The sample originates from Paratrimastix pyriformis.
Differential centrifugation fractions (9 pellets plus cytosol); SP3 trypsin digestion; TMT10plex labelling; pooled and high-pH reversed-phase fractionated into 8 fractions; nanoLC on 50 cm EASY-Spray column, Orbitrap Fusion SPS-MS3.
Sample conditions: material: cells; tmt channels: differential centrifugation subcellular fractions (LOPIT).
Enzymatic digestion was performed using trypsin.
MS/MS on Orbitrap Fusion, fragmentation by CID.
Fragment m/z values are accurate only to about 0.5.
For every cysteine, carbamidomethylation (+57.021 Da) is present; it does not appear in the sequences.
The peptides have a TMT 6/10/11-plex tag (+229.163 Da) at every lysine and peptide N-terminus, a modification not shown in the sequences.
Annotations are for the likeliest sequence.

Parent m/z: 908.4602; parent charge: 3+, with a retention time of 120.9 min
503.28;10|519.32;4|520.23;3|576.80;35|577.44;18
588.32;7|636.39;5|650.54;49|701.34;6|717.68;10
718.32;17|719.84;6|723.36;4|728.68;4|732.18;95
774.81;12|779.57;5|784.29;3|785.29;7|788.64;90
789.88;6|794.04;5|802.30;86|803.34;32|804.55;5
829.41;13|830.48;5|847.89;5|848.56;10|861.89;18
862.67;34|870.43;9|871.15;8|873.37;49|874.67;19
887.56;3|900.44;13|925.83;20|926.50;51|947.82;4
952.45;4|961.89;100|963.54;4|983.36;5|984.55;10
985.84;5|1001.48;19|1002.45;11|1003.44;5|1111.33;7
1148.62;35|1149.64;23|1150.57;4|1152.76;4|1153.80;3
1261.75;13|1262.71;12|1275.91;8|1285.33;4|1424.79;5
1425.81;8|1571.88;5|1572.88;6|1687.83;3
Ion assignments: 503.28 (y4) | 802.30 (y7) | 873.37 (y8) | 1001.48 (y9) | 1148.62 (y10) | 1261.75 (y11) | 1424.79 (y12) | 1571.88 (y13) | 947.82 (y16^2+) | 588.32 (b4) | 701.34 (b5) | 829.41 (b6) | 900.44 (b7) | 519.32 (b8^2+) | 1152.76 (b9) | 576.80 (b9^2+) | 650.54 (b10^2+) | 732.18 (b11^2+) | 788.64 (b12^2+) | 861.89 (b13^2+) | 925.83 (b14^2+) | 961.89 (b15^2+) | 1111.33 (b18^2+) | 784.29 (y7-H2O) | 785.29 (y7-NH3) | 983.36 (y9-H2O) | 984.55 (y9-NH3) | 779.57 (b12-H2O^2+) | 952.45 (b15-H2O^2+) | 803.34 (y7 isotope) | 830.48 (b6 isotope) | 1002.45 (y9 isotope) | 1149.64 (y10 isotope) | 1262.71 (y11 isotope) | 1572.88 (y13 isotope)
Top candidate: STGLLQAHDFYLFQAPSDEQAR [99%]
Formula: C119[13C]4H184N31[15N]O38; Error: +1.2 ppm; Intensity explained: 75%; Backbone bonds with an ion: 13 of 21; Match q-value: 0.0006; From protein: Narbonolide/10-deoxymethynolide synthase PikA1 (PAPYR_8948, A0ABQ8U9J5); Species: Paratrimastix pyriformis; Neutral mass: 2722.359 Da; Stretches of unproven order: S1-L4, P16-D18, E19-R22